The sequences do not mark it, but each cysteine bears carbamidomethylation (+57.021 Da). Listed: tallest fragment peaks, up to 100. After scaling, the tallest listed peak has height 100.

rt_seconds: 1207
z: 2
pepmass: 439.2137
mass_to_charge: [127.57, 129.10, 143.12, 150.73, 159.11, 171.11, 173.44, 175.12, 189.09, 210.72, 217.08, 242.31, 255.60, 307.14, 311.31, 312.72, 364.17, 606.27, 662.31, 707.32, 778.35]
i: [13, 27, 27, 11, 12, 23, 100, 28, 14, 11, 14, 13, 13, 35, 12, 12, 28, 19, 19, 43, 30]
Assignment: VATNQGCK, 99%
Modified residues: only the fixed ones
Formula: C34H60N12O13S
Error: +0.6 ppm
Explained intensity: 46%
Cleavages seen: 5 of 7
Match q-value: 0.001
From protein: Extended synaptotagmin-3 (Esyt3, Q5DTI8)
Residues: 613-620
Protein's organism: Mus musculus
Measured neutral mass: 876.413 Da
Order taken from the database: N4-Q5, C7-K8
Explained peaks: y1-H2O (129.10) | a2 (143.12) | b2 (171.11) | y2 (307.14) | y3 (364.17) | y5 (606.27) | y6 (707.32) | y7 (778.35)

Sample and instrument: In terms of species, the sample is from Mus musculus. Digestion of the proteins employed trypsin. The spectra were recorded with HCD fragmentation.